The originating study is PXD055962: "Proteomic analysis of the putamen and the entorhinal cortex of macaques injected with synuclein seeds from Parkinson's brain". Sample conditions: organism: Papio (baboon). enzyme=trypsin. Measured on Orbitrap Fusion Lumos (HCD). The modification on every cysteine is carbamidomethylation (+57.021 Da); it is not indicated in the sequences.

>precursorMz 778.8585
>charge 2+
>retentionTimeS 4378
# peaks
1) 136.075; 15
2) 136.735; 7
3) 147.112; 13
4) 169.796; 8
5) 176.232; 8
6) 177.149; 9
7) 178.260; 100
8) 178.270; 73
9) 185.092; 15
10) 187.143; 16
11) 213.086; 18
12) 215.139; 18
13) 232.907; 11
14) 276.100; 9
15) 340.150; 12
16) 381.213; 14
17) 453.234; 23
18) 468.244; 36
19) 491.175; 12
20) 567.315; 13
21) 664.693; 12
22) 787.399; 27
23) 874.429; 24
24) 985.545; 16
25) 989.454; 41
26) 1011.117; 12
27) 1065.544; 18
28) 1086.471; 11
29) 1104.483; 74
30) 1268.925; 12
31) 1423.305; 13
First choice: [Gln->pyro-Glu]-QDILDDSGYVSAYK
Reliability: 99%
Mods: cyclisation to pyroglutamate on the N-terminus | Precursor error: -1.1 ppm | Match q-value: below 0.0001 | Precursor neutral mass: 1555.702 Da | Residues whose order the peaks leave open: Q1-I3, G8-Y9, A12-Y13
Fragment ions: 147.112 is y1, 381.213 is y3, 468.244 is y4, 567.315 is y5, 787.399 is y7, 874.429 is y8, 989.454 is y9, 1104.483 is y10, 340.150 is b3, 453.234 is b4, 1086.471 is y10-H2O, 136.075 is imm. Y